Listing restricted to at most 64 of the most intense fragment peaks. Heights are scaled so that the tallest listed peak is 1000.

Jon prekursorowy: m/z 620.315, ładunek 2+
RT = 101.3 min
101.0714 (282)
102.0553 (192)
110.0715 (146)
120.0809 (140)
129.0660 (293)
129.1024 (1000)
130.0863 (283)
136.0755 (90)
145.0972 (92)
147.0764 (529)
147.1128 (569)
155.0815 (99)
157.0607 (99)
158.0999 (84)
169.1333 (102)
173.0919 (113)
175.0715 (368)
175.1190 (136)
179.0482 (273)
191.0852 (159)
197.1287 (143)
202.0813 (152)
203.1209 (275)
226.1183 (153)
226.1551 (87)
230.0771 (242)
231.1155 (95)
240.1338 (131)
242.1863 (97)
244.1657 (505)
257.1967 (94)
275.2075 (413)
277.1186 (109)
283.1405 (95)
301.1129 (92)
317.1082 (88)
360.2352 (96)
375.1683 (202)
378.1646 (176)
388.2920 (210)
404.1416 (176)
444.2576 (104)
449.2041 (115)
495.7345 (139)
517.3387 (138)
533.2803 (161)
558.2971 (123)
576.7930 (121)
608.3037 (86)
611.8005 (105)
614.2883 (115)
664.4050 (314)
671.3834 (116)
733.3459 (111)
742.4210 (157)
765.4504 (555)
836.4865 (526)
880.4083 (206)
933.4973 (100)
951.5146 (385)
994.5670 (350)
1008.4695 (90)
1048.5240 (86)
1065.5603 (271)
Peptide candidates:
  SSNDATFEIKK - 99%
Modifications: none | Monoisotopic mass: 1238.6143 Da | Explained intensity: 62% | Protein's organism: Homo sapiens
Peak annotations:
ion	m/z
y_1 +K	147.1128
y_2 +K	275.2075
y_3 +I	388.2920
y_4 +E	517.3387
y_5 +F	664.4050
y_6 +T	765.4504
y_7 +A	836.4865
y_8 +D	951.5146
y_9 +N	1065.5603
y_9^2	533.2803
y_10^2 +S	576.7930
b_2 +SS	175.0715
b_4 +ND	404.1416
y_1-H2O	129.1024
y_1-NH3	130.0863
y_2-H2O	257.1967
y_8-H2O	933.4973
y_9-NH3	1048.5240
b_2-H2O	157.0607
a_2	147.0764
p-NH3^2	611.8005
AT-CO internal	145.0972
AT-H2O internal	155.0815
AT internal	173.0919
SN internal	202.0813
ND internal	230.0771
IK internal	242.1863
FE internal	277.1186
NDA internal	301.1129
SND internal	317.1082
TFE internal	378.1646
ATFE internal	449.2041
immonium E	102.0553
immonium F	120.0809

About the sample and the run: The sample was taken from Homo sapiens. Experimental condition: material: ejaculated spermatozoa. Precursor fragmentation: HCD.